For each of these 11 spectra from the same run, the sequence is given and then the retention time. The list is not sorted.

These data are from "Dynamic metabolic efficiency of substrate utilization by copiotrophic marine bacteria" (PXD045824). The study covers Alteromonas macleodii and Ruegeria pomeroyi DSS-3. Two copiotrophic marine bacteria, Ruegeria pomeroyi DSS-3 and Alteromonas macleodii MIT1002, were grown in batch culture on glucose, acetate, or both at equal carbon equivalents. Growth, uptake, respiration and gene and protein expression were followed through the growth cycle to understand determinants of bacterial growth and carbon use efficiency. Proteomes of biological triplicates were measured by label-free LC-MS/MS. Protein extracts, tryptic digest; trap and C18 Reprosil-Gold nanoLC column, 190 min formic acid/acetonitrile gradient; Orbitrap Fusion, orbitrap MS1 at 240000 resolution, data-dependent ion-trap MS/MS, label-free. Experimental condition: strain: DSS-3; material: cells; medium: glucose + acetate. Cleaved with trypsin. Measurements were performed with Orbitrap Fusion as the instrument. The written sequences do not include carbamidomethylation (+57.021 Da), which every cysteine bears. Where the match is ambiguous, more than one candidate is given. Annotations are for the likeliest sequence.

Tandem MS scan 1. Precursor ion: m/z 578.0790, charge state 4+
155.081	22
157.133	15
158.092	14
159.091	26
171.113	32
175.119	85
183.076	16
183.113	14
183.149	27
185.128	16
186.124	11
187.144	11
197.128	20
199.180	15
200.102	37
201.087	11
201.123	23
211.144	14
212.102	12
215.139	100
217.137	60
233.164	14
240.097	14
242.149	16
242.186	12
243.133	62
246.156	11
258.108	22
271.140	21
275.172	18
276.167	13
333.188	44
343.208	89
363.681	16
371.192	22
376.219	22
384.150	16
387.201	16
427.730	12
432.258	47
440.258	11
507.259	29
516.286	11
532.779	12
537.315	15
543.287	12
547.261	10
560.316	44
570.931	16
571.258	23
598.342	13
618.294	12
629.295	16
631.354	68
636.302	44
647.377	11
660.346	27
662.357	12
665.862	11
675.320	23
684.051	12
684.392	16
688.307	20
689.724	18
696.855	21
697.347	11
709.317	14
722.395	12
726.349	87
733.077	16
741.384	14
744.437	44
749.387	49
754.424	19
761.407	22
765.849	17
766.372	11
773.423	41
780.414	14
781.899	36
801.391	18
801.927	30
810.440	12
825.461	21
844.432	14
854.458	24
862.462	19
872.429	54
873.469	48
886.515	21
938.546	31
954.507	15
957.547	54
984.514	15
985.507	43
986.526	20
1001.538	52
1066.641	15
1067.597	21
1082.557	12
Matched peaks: 158.092 is y1-17, 175.119 is y1, 215.139 is a2, 243.133 is b2, 246.156 is y2, 333.188 is y3, 371.192 is b3, 432.258 is y4, 543.287 is y5-17, 560.316 is y5, 631.354 is y6, 689.724 is y18^3, 744.437 is y7, 754.424 is b6, 873.469 is y8, 984.514 is y9-17, 1001.538 is y9, 1067.597 is b9
Suggested sequence: LEQLNRLEALKQELAQVSAR
How sure: 99%
Looks chimeric with: MGLDRDIALLEMTGAK/3 at m/z 578.64, with 275.172 is y3, 376.219 is y4, 507.259 is y5, 636.302 is y6, 688.307 is b6, 749.387 is y7, 801.391 is b7, 872.429 is b8, 985.507 is b9
RT: 108.0 min

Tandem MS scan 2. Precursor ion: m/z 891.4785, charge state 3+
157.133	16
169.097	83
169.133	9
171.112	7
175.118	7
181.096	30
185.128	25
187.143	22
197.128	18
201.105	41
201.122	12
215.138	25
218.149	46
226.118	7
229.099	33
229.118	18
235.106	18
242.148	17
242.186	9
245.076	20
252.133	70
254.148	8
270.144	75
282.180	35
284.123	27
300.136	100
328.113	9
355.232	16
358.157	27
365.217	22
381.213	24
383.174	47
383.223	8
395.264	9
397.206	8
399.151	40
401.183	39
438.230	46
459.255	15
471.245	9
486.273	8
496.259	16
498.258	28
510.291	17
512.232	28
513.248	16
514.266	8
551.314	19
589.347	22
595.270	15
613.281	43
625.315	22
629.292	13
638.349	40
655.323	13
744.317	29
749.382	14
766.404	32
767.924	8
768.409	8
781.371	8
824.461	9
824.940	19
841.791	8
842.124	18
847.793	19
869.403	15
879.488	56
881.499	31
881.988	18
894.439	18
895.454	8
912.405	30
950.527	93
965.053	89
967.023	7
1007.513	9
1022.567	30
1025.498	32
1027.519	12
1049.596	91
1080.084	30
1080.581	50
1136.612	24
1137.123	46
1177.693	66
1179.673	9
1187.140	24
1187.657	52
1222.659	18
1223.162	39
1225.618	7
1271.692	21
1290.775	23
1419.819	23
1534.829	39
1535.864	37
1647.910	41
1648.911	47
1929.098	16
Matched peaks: 157.133 is int. AI-28, 169.097 is int. PA, 171.112 is int. VA, 185.128 is int. AI, 187.143 is int. TI-28, 197.128 is int. TI-18, 201.105 is a2, 201.122 is y2-17, 215.138 is int. TI, 218.149 is y2, 229.099 is b2, 229.118 is int. ID, 235.106 is int. YA, 242.148 is int. LQ, 242.186 is int. IK, 245.076 is int. DE, 252.133 is int. PAT-18, 270.144 is int. PAT, 282.180 is int. PAI, 284.123 is int. DPA, 300.136 is b3, 328.113 is int. DDP, 358.157 is int. LDE, 381.213 is y3, 383.174 is b4-18, 395.264 is int. PAIL, 397.206 is int. DPAI, 399.151 is int. DDPA, 401.183 is b4, 438.230 is y4, 471.245 is int. ILDE, 486.273 is a5, 496.259 is b5-18, 510.291 is int. PAILD, 514.266 is b5, 551.314 is y5, 589.347 is y11^2, 613.281 is int. PATIDD, 629.292 is b6, 638.349 is y6, 744.317 is b7, 749.382 is y7-17, 766.404 is y7, 767.924 is y14^2, 824.461 is y15^2, 847.793 is y24^3, 879.488 is y8, 912.405 is b9, 950.527 is y9, 965.053 is y18^2, 1022.567 is y19^2, 1025.498 is b10, 1049.596 is y10, 1080.084 is y20^2, 1080.581 is y20^2 M+1, 1136.612 is y21^2, 1137.123 is y21^2 M+1, 1177.693 is y11, 1187.140 is y22^2, 1222.659 is y23^2, 1223.162 is y23^2 M+1, 1290.775 is y12, 1419.819 is y13, 1534.829 is y14, 1647.910 is y15, 1648.911 is y15 M+1, 1929.098 is y18
Suggested sequence: MPATIDDPAILDEIKVALQSLGYAK
How sure: 99%
RT: 153.2 min

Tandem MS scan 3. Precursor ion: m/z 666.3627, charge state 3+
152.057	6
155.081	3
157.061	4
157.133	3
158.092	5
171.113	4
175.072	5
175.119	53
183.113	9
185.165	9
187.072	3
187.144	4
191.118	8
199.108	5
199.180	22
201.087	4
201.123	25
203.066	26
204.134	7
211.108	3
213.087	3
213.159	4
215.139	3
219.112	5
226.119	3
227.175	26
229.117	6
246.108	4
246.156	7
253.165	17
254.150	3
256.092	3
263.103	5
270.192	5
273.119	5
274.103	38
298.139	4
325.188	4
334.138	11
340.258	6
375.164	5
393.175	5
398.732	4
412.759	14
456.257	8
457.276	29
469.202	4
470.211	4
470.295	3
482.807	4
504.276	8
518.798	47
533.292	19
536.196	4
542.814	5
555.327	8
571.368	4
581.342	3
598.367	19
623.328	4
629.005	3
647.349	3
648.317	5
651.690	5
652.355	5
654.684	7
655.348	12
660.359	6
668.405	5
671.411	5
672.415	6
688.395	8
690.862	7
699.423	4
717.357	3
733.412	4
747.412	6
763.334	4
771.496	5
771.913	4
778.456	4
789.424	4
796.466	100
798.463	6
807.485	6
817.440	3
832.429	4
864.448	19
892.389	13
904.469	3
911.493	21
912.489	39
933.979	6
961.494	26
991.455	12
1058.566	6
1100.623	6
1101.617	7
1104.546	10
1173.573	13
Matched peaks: 158.092 is y1-17, 175.119 is y1, 253.165 is b2-17, 256.092 is int. GSE-18, 270.192 is b2, 273.119 is y2-17, 274.103 is int. GSE, 412.759 is b7^2, 456.257 is b4, 504.276 is y4, 518.798 is b9^2, 555.327 is b5, 655.348 is b12^2, 660.359 is precursor-18^3, 668.405 is b6, 688.395 is y6, 690.862 is b13^2, 747.412 is b14^2, 789.424 is b15-17^2, 807.485 is b7-17, 817.440 is y7, 864.448 is y16^2, 904.469 is y8, 933.979 is y17-17^2, 961.494 is y9, 1173.573 is y11
Suggested sequence: LRGEVLRPDGSEAITLDR
How sure: 99%
RT: 70.4 min

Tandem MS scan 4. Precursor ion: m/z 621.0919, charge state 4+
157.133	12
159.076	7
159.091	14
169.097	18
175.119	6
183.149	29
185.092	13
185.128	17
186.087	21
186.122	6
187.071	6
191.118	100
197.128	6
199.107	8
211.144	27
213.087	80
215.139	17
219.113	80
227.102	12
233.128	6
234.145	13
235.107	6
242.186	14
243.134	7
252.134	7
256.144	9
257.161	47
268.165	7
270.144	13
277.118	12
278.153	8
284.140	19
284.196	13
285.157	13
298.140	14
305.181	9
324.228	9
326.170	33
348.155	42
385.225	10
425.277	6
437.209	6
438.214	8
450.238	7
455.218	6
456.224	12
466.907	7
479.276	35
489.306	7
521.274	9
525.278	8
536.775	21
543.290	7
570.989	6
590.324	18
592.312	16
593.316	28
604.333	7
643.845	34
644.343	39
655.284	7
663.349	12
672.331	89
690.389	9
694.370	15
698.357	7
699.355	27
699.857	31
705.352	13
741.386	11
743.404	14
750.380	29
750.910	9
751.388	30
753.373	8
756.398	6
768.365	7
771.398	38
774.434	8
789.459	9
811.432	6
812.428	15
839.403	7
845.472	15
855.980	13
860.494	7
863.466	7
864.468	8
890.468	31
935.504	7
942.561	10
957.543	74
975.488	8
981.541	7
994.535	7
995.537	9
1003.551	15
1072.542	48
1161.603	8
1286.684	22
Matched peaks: 159.091 is W immonium, 175.119 is y1, 525.278 is b5-18, 543.290 is b5, 570.989 is y16^3, 590.324 is y6, 643.845 is y12^2, 644.343 is y12^2 M+1, 672.331 is b6, 694.370 is y13^2, 705.352 is y7, 743.404 is a7, 750.910 is y14^2, 771.398 is b7, 855.980 is y16^2, 890.468 is y9, 981.541 is b9, 1003.551 is y10, 1286.684 is y12
Suggested sequence: RIDGTEVPLLTPWIGKDGTVASR
How sure: 99%
Looks chimeric with: AFELPDLPYAHDALASK/3 at m/z 619.98, with 219.113 is b2, 234.145 is y2, 305.181 is y3, 348.155 is b3, 489.306 is y5, 604.333 is y6, 741.386 is y7, 812.428 is y8, 975.488 is y9, 1072.542 is y10
RT: 109.0 min

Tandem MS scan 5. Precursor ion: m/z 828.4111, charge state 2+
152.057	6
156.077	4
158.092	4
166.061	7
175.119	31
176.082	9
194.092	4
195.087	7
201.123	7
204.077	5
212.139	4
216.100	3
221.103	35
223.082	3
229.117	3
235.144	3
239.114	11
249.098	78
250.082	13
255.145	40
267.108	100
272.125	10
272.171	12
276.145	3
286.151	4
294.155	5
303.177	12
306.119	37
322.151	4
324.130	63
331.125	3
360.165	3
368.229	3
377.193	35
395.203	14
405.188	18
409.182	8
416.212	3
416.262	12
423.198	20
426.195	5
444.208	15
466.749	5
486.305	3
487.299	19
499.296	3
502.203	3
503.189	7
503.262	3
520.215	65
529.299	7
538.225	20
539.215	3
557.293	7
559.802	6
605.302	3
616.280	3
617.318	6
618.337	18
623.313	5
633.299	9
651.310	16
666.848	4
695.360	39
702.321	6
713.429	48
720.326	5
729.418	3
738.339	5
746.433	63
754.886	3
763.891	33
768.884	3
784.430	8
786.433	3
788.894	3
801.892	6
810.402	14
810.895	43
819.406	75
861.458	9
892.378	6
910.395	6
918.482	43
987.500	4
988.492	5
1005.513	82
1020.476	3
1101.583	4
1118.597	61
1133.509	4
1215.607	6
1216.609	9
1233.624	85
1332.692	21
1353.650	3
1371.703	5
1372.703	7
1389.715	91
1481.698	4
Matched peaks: 158.092 is y1-17, 175.119 is y1, 195.087 is int. HG, 201.123 is int. LS, 229.117 is int. DL, 239.114 is a2, 249.098 is b2-18, 267.108 is b2, 272.125 is int. GVD, 286.151 is y2-17, 294.155 is int. HGV, 303.177 is y2, 306.119 is b3-18, 324.130 is b3, 395.203 is a4, 405.188 is b4-18, 409.182 is int. HGVD, 416.262 is y3, 423.198 is b4, 487.299 is y4, 503.262 is y9^2, 520.215 is b5-18, 538.225 is b5, 559.802 is y10^2, 617.318 is y11^2, 618.337 is y5, 623.313 is a6, 633.299 is b6-18, 651.310 is b6, 666.848 is y12^2, 695.360 is y13^2, 720.326 is b7-18, 738.339 is b7, 746.433 is y6, 754.886 is y14-18^2, 763.891 is y14^2, 819.406 is precursor-18^2, 861.458 is y7, 892.378 is b9-18, 910.395 is b9, 918.482 is y8, 987.500 is y9-18, 988.492 is y9-17, 1005.513 is y9, 1020.476 is b10-18, 1118.597 is y10, 1215.607 is y11-18, 1216.609 is y11-17, 1233.624 is y11, 1332.692 is y12, 1353.650 is b13, 1371.703 is y13-18, 1372.703 is y13-18 M+1, 1389.715 is y13, 1481.698 is b14
Suggested sequence: EHGVDLSGDKMALQR
How sure: 99%
RT: 59.0 min

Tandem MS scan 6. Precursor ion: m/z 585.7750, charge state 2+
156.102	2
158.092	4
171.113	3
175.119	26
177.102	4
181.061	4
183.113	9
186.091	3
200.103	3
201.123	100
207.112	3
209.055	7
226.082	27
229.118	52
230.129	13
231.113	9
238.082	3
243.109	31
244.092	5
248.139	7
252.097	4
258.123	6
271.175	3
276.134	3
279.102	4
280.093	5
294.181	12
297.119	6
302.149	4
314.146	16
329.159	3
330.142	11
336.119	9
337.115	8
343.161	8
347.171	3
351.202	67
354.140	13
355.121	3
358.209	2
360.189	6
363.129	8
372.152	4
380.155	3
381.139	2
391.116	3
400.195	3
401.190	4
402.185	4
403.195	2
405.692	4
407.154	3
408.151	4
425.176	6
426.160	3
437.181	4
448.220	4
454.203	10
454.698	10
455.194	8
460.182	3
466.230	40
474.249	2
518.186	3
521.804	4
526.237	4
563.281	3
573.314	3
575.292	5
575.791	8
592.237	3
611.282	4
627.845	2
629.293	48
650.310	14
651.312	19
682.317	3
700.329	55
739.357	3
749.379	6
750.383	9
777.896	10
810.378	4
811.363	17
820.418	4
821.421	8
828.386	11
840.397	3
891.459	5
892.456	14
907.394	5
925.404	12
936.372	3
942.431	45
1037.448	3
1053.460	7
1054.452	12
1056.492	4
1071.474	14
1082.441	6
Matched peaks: 200.103 is int. QA, 201.123 is a2, 226.082 is int. EN-18, 229.118 is b2, 243.109 is int. NQ, 244.092 is int. EN, 294.181 is y2, 314.146 is int. NQA, 336.119 is int. YDG, 343.161 is b3, 351.202 is y3, 354.140 is int. ENQ-18, 372.152 is int. ENQ, 405.692 is y7-18^2, 407.154 is int. AYDG, 448.220 is y4-18, 466.230 is y4, 611.282 is y5-18, 629.293 is y5, 682.317 is y6-18, 700.329 is y6, 810.378 is y7-18, 811.363 is y7-17, 828.386 is y7, 925.404 is y8-17, 942.431 is y8, 1053.460 is y9-18, 1054.452 is y9-17, 1071.474 is y9
Suggested sequence: VENQAYDGFK
How sure: 99%
RT: 51.8 min

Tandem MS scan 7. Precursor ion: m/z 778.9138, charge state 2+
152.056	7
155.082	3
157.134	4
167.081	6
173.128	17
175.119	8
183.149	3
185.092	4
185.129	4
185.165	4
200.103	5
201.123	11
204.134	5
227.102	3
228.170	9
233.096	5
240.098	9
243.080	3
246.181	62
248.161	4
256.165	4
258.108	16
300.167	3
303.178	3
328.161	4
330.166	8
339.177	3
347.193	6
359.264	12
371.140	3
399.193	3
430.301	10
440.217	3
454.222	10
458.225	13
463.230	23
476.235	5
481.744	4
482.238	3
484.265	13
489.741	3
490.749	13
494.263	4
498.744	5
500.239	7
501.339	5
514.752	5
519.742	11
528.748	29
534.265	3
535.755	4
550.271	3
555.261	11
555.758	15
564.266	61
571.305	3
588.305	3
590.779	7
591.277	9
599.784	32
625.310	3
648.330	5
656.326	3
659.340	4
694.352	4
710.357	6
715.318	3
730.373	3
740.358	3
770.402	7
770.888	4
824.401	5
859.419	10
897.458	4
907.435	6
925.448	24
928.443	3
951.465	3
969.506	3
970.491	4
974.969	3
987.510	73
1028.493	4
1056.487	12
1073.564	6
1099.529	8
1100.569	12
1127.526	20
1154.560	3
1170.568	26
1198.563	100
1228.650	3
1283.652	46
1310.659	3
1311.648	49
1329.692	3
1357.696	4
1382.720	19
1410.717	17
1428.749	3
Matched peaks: 157.134 is int. AI-28, 185.129 is int. AI, 200.103 is b3, 227.102 is int. PE, 228.170 is y2-18, 233.096 is int. TM, 246.181 is y2, 256.165 is int. AAI, 300.167 is a5, 328.161 is b5, 359.264 is y3, 430.301 is y4, 454.222 is b10-18^2, 463.230 is b10^2, 484.265 is b6, 501.339 is y5, 519.742 is b11-18^2, 528.748 is b11^2, 555.261 is b12-18^2, 555.758 is b12-17^2, 564.266 is b12^2, 590.779 is b13-18^2, 591.277 is b13-17^2, 599.784 is b13^2, 656.326 is b14^2, 710.357 is b8, 770.402 is precursor-17^2, 824.401 is b9, 897.458 is a10, 907.435 is b10-18, 925.448 is b10, 1028.493 is a11, 1056.487 is b11, 1073.564 is y10, 1099.529 is a12, 1127.526 is b12, 1170.568 is a13, 1198.563 is b13, 1283.652 is a14, 1311.648 is b14, 1382.720 is a15, 1410.717 is b15, 1428.749 is y14
Suggested sequence: GAAGARPENTMAAIVK
How sure: 99%
Looks chimeric with: SIEQIPIEERDTK/2 at m/z 779.41, with 201.123 is b2, 248.161 is y2, 330.166 is b3, 458.225 is b4, 571.305 is b5, 648.330 is y5, 987.510 is y8, 1228.650 is y10, 1310.659 is b11, 1357.696 is y11
RT: 60.4 min

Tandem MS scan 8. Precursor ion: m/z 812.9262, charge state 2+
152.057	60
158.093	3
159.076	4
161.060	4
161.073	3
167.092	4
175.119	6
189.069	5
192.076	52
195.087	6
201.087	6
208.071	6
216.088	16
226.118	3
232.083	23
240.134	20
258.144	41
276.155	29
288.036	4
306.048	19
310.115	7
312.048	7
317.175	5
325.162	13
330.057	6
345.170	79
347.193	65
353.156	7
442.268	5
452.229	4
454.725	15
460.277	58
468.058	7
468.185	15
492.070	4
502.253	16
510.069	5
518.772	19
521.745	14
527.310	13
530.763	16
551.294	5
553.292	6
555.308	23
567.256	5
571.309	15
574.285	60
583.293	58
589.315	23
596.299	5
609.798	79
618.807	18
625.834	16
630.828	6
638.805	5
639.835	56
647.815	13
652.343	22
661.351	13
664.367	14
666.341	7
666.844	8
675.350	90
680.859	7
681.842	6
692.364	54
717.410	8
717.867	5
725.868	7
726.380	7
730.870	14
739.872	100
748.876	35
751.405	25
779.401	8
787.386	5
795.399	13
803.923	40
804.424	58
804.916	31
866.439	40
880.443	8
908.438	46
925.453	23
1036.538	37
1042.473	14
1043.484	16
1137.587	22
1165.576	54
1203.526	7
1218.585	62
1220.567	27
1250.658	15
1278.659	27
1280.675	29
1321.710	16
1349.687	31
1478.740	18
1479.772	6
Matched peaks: 161.073 is a2, 189.069 is b2, 201.087 is int. AE, 258.144 is y2-18, 276.155 is y2, 317.175 is a3, 345.170 is b3, 347.193 is y3, 442.268 is y4-18, 454.725 is b8^2, 460.277 is y4, 518.772 is b9^2, 527.310 is a5, 555.308 is b5, 571.309 is y5-18, 574.285 is b10-18^2, 583.293 is b10^2, 589.315 is y5, 630.828 is b11-18^2, 639.835 is b11^2, 664.367 is a6, 666.341 is b12-18^2, 666.844 is b12-17^2, 675.350 is b12^2, 692.364 is b6, 717.410 is y6, 730.870 is b13-18^2, 739.872 is b13^2, 751.405 is a7, 779.401 is b7, 803.923 is precursor-18^2, 804.424 is precursor-18^2 M+1, 880.443 is a8, 908.438 is b8, 1036.538 is b9, 1137.587 is a10, 1165.576 is b10, 1250.658 is a11, 1278.659 is b11, 1280.675 is y11, 1321.710 is a12, 1349.687 is b12, 1478.740 is b13
Suggested sequence: GMRPIHSEKELAEK
How sure: 99%
RT: 36.7 min

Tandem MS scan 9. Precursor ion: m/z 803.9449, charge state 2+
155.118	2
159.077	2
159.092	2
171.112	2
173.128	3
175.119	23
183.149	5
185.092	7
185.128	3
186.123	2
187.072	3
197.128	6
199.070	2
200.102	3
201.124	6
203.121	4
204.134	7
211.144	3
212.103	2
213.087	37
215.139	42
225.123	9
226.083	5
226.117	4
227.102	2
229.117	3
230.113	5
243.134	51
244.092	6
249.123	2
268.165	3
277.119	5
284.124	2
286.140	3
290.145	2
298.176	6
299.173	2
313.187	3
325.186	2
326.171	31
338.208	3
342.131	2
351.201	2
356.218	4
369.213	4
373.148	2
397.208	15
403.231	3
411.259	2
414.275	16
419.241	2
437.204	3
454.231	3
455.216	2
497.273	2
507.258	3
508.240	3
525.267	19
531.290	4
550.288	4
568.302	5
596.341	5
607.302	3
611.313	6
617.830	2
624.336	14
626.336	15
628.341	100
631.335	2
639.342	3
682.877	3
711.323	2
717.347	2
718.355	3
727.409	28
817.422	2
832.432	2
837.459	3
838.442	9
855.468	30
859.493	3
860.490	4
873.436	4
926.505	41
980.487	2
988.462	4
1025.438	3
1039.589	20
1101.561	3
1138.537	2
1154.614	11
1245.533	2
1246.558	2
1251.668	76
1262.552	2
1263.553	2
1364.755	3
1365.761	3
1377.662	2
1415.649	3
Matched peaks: 175.119 is y1, 183.149 is int. LP-28, 185.092 is int. PD-28, 185.128 is int. LA, 197.128 is int. VP, 200.102 is int. AQ, 201.124 is int. DL-28, 211.144 is int. LP, 213.087 is int. PD, 215.139 is a2, 225.123 is b2-18, 226.117 is int. PGA, 229.117 is int. DL, 243.134 is b2, 290.145 is y2, 299.173 is int. AQV, 313.187 is int. LAQ, 325.186 is int. QVP, 326.171 is int. LPD, 338.208 is b3-18, 356.218 is b3, 397.208 is int. PDLA, 403.231 is y3, 454.231 is int. PGALD, 525.267 is int. PDLAQ, 531.290 is y5, 550.288 is b5-18, 568.302 is b5, 611.313 is y6-17, 617.830 is y12-17^2, 624.336 is int. PDLAQV, 626.336 is y12^2, 628.341 is y6, 682.877 is y13^2, 727.409 is y7, 837.459 is y8-18, 838.442 is y8-17, 855.468 is y8, 926.505 is y9, 1039.589 is y10, 1154.614 is y11, 1251.668 is y12, 1364.755 is y13, 1365.761 is y13 M+1
Suggested sequence: ELLPDLAQVPGALDR
How sure: 99%
RT: 112.5 min

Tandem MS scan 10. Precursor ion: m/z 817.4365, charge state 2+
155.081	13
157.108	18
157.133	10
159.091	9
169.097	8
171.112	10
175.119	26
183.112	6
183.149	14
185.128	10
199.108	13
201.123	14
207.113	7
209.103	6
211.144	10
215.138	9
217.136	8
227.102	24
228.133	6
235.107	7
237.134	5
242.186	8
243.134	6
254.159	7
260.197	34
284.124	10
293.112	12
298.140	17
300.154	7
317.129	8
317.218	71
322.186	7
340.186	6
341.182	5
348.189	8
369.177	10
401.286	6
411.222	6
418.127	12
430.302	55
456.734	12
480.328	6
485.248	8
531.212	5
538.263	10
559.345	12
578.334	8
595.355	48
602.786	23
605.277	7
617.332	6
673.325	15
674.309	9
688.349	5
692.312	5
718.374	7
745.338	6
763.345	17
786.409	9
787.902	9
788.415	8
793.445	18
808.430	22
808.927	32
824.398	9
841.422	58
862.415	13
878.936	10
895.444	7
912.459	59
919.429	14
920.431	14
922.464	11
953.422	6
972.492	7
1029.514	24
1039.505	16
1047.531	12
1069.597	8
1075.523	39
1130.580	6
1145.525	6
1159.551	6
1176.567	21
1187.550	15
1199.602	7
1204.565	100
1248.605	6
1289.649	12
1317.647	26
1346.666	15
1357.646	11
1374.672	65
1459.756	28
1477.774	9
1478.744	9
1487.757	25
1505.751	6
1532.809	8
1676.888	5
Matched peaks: 171.112 is int. LG, 183.149 is int. PI-28, 207.113 is int. AY-28, 211.144 is int. PI, 215.138 is int. EL-28, 235.107 is int. AY, 237.134 is b2-17, 242.186 is y2-18, 243.134 is int. EL, 254.159 is b2, 260.197 is y2, 293.112 is int. YE, 300.154 is int. ELG, 317.218 is y3, 430.302 is y4, 456.734 is b8^2, 480.328 is b4, 538.263 is b9^2, 559.345 is y5, 578.334 is b5-17, 595.355 is b5, 602.786 is b10^2, 793.445 is y7, 808.430 is precursor-18^2, 808.927 is precursor-17^2, 824.398 is b7-17, 841.422 is b7, 912.459 is b8, 1039.505 is y9, 1047.531 is a9, 1075.523 is b9, 1176.567 is a10, 1204.565 is b10, 1289.649 is a11, 1317.647 is b11, 1357.646 is b12-17, 1374.672 is b12, 1459.756 is y13-18, 1487.757 is b13
Suggested sequence: RPIIDMDAYELGLK
How sure: 99%
Looks chimeric with: AHGNGPASAVGPEPEAAPIEAM[Oxidation]GLGWLSTHGSGK/4 at m/z 818.15, with 209.103 is b2, 348.189 is y4, 485.248 is y5, 605.277 is b7, 673.325 is y7, 692.312 is b8, 763.345 is b9, 786.409 is y8, 862.415 is b10, 972.492 is y9, 1029.514 is y10, 1145.525 is b13
RT: 101.0 min

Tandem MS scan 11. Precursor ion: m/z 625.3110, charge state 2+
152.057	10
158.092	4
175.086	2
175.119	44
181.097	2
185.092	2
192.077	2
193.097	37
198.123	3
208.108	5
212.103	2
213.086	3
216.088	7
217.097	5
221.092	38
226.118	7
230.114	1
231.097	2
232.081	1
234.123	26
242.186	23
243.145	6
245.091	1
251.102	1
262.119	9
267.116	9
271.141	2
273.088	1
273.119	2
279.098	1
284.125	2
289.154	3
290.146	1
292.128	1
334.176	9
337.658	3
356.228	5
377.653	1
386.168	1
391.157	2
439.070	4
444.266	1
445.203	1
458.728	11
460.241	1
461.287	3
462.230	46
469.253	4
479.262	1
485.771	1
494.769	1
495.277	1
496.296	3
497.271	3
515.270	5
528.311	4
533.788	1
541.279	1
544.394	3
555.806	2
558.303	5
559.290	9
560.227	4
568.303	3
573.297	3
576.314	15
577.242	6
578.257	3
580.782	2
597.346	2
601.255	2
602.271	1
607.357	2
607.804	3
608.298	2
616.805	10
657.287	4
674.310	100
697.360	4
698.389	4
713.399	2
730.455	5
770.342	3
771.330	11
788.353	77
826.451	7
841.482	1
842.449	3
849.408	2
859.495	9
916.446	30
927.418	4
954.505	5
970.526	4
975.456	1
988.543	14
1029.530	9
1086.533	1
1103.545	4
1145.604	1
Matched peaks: 158.092 is y1-17, 175.119 is y1, 185.092 is int. PD-28, 193.097 is a2, 212.103 is int. NP, 213.086 is int. PD, 221.092 is b2, 242.186 is int. LK, 243.145 is int. KN, 273.119 is y2-17, 284.125 is int. PDA, 290.146 is y2, 334.176 is b3, 337.658 is y6^2, 356.228 is int. LKN, 386.168 is y7-17^2, 445.203 is y4-17, 458.728 is y8^2, 462.230 is y4, 515.270 is y9^2, 558.303 is b5-18, 559.290 is b5-17, 560.227 is y5-17, 576.314 is b5, 616.805 is precursor-17^2, 657.287 is y6-17, 674.310 is y6, 770.342 is y7-18, 771.330 is y7-17, 788.353 is y7, 916.446 is y8, 1029.530 is y9
Suggested sequence: GYLKNPDATDR
How sure: 99%
Looks chimeric with: MYQQTTALHR/2 at m/z 624.81, with 496.296 is y4, 597.346 is y5, 698.389 is y6, 826.451 is y7, 954.505 is y8
RT: 40.1 min